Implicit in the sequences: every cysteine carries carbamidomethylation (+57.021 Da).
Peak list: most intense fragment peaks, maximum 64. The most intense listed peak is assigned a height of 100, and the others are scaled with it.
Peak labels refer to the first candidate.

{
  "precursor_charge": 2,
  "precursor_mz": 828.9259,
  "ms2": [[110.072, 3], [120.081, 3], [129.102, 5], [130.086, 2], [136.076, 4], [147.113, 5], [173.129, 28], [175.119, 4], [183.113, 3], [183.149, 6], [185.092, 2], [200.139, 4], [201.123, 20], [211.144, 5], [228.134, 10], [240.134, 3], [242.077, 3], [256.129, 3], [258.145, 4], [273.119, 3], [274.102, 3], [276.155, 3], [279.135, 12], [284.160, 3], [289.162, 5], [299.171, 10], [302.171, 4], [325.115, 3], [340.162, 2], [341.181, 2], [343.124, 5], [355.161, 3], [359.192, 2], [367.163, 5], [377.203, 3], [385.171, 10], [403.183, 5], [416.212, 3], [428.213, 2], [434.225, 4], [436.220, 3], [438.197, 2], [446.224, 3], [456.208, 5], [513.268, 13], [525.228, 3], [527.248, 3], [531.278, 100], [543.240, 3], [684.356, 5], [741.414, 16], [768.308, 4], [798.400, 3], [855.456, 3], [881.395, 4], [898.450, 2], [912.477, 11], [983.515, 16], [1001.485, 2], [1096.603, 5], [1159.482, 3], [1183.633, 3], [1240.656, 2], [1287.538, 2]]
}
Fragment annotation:
129.10,y1-H2O
130.09,y1-NH3
147.11,y1
173.13,a2
183.11,b2-H2O
183.15,int PI-CO
201.12,b2
211.14,int PI
256.13,int PGT
258.15,y2-H2O
274.10,int TN[+0.9840]G
276.16,y2
284.16,b3-H2O
302.17,b3
340.16,int AGNP
359.19,y3-H2O
377.20,y3
385.17,int PGTE
416.21,y4-H2O
434.23,y4
456.21,b5-H2O
513.27,y5-H2O
531.28,y5
543.24,b6-H2O
741.41,y7
855.46,y8
912.48,y9
983.52,y10
1096.60,y11
1183.63,y12
1240.66,y13
Candidate: SLTN[+0.9840]GSIAGNPIPGTEK
Match confidence: near certain, 99%
Modifications: deamidation on N4
Formula: C70H117N19O27
Calculated monoisotopic mass: 1655.8366 Da
Precursor mass error: +0.4 ppm
Bonds covered: 14 of 16
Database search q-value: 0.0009

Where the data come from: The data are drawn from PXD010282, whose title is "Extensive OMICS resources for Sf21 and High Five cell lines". The study's record names Spodoptera frugiperda and Trichoplusia ni. The peptides result from digestion with trypsin. Where isotope peaks gave a fragment's charge, it was converted to its singly charged m/z.